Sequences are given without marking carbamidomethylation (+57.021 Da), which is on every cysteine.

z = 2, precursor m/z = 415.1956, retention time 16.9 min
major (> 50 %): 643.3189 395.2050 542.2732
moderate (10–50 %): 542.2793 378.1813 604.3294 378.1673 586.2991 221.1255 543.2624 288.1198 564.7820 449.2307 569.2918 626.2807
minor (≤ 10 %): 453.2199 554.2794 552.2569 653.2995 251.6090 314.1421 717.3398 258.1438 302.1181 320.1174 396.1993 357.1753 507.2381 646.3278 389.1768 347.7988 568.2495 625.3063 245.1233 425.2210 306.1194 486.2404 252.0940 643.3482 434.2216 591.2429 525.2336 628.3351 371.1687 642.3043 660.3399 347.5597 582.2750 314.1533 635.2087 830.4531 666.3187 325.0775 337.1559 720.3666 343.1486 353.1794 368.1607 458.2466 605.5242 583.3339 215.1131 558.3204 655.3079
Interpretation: GETFYGR
Certainty: more likely than not, 75%
Could also be: n/a
Ion assignments:
mz,ion
215.1131,y2-NH3
288.1198,b3
368.1607,FYG internal
378.1673,y6-NH3 2+
378.1813,y3-NH3
395.2050,y3
542.2732,y4
625.3063,y5-H2O
643.3189,y5

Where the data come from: Sample organism: Caulobacter vibrioides NA1000. The sample: strain: NA1000; medium: PYE. The proteins underwent trypsin digestion. Spectra were acquired on timsTOF Pro.